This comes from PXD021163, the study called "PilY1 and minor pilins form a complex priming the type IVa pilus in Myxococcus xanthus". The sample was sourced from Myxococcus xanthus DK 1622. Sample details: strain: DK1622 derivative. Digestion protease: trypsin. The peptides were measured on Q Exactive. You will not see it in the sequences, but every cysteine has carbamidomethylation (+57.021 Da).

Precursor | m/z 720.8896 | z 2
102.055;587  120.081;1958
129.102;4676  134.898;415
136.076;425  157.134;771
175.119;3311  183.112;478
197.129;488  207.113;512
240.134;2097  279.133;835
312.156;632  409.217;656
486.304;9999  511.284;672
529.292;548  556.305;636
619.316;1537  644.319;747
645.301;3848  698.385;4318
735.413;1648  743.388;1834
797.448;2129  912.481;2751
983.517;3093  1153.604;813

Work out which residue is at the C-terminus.
R, that is, arginine.

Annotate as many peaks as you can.
175.12	y1
486.30	y4
698.39	y6
797.45	y7
912.48	y8
983.52	y9
556.31	y10++
529.29	b5
644.32	b6
743.39	b7
183.11	b2-H2O
312.16	b3-H2O
511.28	b5-H2O
197.13	internal VP
102.06	Imm-E

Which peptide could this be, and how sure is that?
LSEKADVPDPTLR
Assignment confidence: 0.99

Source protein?
Alkaline phosphatase (MXAN_1389, Q1DCH7), residues 565 to 577.

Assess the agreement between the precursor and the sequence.
Theory gives m/z 720.8883; the error is then +1.8 ppm.

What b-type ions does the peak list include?
b5, b6 and b7.

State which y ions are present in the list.
y1, y4, y6, y7, y8, y9 and y10.